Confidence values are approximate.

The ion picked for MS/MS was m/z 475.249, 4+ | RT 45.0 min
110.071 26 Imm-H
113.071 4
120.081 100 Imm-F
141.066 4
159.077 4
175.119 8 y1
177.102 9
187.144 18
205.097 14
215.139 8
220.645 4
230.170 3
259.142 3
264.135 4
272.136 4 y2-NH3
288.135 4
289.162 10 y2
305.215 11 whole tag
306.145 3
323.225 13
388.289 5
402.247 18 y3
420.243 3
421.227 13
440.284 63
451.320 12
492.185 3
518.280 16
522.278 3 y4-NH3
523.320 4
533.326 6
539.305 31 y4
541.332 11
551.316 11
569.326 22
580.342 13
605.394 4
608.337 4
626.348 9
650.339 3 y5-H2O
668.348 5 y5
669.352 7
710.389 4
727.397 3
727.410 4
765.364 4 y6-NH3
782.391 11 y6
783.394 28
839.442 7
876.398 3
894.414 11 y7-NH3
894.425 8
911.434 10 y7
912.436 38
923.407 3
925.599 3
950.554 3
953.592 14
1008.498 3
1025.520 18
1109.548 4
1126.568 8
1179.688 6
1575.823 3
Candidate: [TMTpro]-FGTYTLENEHLNR, 0.99
Modifications: a TMTpro tag on the N-terminus | Chemical formula: C78[13C]7H129N21[15N]2O26 | Matched intensity: 36% | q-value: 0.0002 | Measured neutral mass: 1896.967 Da

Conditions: The sample was obtained from Rattus norvegicus. Digestion of the proteins employed trypsin. The spectra were recorded on Q Exactive HF.